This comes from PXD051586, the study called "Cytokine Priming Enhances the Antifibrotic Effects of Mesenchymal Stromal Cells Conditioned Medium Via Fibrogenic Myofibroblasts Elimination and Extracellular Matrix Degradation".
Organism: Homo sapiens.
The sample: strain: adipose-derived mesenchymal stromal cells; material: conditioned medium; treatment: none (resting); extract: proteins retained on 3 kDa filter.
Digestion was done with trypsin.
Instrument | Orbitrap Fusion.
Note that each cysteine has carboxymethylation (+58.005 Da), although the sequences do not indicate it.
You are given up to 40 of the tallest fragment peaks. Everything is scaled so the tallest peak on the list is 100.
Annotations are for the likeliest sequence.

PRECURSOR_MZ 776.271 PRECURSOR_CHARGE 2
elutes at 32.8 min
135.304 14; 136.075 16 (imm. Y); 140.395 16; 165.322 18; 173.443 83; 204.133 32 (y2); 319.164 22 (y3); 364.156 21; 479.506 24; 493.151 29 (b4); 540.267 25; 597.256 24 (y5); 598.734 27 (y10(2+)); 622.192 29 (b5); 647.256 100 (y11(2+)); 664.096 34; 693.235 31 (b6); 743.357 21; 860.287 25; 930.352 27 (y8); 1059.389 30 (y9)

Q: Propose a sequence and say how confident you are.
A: CD[Dehydrated]PHEATCYDDGK
Estimated confidence: highly likely

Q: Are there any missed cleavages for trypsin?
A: Missed cleavages: none.

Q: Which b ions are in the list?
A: b4, b5 and b6.